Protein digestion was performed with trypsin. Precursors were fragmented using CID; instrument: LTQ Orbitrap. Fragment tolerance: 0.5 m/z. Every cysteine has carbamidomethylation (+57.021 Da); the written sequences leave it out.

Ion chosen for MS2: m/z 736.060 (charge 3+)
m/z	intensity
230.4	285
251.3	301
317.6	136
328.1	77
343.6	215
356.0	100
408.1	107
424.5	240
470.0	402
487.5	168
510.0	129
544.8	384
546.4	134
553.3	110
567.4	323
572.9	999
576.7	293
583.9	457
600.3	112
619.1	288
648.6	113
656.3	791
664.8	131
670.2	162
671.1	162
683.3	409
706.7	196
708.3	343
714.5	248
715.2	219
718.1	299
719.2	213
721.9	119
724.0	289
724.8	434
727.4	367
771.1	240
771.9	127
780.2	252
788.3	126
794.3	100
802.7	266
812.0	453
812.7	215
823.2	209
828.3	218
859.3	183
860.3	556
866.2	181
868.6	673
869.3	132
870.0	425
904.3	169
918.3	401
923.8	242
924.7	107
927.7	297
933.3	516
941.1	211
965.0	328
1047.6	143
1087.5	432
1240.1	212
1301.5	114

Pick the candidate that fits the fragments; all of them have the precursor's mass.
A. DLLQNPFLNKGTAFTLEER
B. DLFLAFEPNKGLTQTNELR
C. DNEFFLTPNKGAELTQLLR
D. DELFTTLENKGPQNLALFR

A fits best. b and y ion matches: 13 for A, 6 for B, 3 for C and 3 for D.

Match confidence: secure, 99%
Fragment annotation:
y16 2+: 933.3
y14 2+: 812.0
b5-NH3 or y10-H2O 2+: 567.4
y10 2+: 576.7
b7: 828.3
y4: 546.4
y15 2+: 869.3
y6: 794.3